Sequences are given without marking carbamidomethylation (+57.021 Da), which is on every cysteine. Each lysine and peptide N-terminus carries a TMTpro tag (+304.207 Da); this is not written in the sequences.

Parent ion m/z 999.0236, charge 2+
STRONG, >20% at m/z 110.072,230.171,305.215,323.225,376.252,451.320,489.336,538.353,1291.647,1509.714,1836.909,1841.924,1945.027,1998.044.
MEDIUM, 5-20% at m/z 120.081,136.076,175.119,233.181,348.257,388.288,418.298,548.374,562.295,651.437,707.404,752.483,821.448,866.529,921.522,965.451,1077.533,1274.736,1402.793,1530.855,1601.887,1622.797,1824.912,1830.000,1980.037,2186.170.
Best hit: AIW[+31.9898]NVISWENVSSR
ID confidence: 90%
Molecular formula: C83[13C]7H138N22[15N]2O27
Monoisotopic mass: 1996.0339 Da
Precursor error: -0.6 ppm
Explained intensity: 19%
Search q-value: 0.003
From protein: Superoxide dismutase (SOD2, A0A9F2R8W7)
Residues: 207-220
Organism: Python bivittatus
Residues the ladder does not order: I6-E9, N10-S13
Annotated peaks: 376.25 = b1, 305.22 = whole tag, 489.34 = b2, 175.12 = y1, 1077.53 = y9, 562.30 = y5, 707.40 = b3, 821.45 = b4, 348.26 = a1

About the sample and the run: Taxon: Python bivittatus. Recorded for this sample: material: heart ventricle tissue; mixed: pooled feeding timepoints (TMT multiplex). Peptides were generated by digestion with trypsin. Tandem mass spectra were obtained on Q Exactive HF-X. Fragment m/z values are singly charged equivalents where a charge could be assigned, and as recorded otherwise.